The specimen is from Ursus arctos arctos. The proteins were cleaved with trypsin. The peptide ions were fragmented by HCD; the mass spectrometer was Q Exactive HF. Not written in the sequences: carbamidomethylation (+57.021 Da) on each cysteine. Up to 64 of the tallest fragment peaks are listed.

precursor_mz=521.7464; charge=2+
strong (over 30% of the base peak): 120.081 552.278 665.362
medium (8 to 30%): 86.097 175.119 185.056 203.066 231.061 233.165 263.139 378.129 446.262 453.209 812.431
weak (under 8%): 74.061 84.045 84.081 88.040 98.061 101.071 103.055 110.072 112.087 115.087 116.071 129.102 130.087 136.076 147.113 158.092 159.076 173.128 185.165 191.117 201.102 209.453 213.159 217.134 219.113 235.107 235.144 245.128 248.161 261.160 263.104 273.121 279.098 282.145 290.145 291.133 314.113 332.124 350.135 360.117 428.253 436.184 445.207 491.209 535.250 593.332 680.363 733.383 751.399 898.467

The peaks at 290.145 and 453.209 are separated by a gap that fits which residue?
The spacing comes out at 163.064. That corresponds to tyrosine (Y), residue mass 163.063.

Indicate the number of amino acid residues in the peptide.
8 residues in total.

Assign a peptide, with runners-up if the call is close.
#1 DDFLVYDR	99%

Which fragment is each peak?
120.08 → immonium F
552.28 → y4
665.36 → y5
453.21 → y3
175.12 → y1
231.06 → b2
378.13 → b3
86.10 → immonium L/I
263.14 → int. VY
812.43 → y6
203.07 → a2
233.17 → int. FL-CO
273.12 → y2-NH3
136.08 → immonium Y
436.18 → y3-NH3
261.16 → int. FL
290.15 → y2
88.04 → a1
350.14 → a3
158.09 → y1-NH3
185.17 → int. LV-CO
235.14 → int. VY-CO
213.16 → int. LV
535.25 → y4-NH3
279.10 → int. YD
235.11 → int. DF-CO
491.21 → b4
360.12 → b3-H2O
263.10 → int. DF
112.09 → immonium R-NH3

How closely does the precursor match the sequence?
m/z calculated: 521.7456. Resulting error: +1.5 ppm.

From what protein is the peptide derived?
Selenoprotein P N-terminal domain-containing protein (A0A452R8V8, Ursus americanus), residues 131 to 138; number of other genes with the same peptide: 2.

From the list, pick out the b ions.
b2, b3 and b4.